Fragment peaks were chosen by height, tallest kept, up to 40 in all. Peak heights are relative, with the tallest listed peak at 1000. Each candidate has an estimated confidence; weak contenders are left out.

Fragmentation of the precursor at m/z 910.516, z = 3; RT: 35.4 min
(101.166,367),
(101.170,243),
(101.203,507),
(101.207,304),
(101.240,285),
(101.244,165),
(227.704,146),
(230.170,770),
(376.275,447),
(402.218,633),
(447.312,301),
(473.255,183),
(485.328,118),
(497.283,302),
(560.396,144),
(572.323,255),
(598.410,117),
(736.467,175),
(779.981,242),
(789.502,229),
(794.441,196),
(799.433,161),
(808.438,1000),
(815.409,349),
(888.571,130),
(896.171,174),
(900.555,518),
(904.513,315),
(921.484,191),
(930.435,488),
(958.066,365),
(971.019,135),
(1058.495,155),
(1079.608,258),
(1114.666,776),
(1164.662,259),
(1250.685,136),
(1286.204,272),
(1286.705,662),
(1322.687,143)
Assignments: 808.438 -> b12 2+; 1114.666 -> y8; 230.170 -> whole tag; 402.218 -> b2; 900.555 -> y12 2+; 930.435 -> b8; 376.275 -> y1; 958.066 -> y13 2+; 815.409 -> b7; 904.513 -> precursor-H2O 3+; 447.312 -> y2; 1164.662 -> y18 2+; 1079.608 -> y16 2+; 572.323 -> b4; 779.981 -> y10 2+; 789.502 -> y5; 921.484 -> b14 2+; 473.255 -> b3; 736.467 -> y9 2+; 799.433 -> b12-H2O 2+; 1058.495 -> b9; 560.396 -> y3; 971.019 -> b15 2+; 888.571 -> y6
First choice: [TMT6plex]-GDAVGADDQISK[TMT6plex]PEVTQLAK[TMT6plex]
How sure: very high, 99%
Lower-ranked matches: none
Modifications: a TMT 6/10/11-plex tag on the N-terminus, a TMT 6/10/11-plex tag on K12 and a TMT 6/10/11-plex tag on K20; Formula: C110[13C]12H204N27[15N]3O39; Calculated monoisotopic mass: 2728.5216 Da; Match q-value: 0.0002

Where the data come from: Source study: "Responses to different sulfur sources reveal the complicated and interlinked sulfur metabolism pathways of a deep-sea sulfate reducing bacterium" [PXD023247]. The sample under study is from Oceanidesulfovibrio marinus. Sample conditions: run type: fraction series; strain: CS1; material: cells. Cleavage enzyme: trypsin. Setup: Q Exactive Plus, HCD.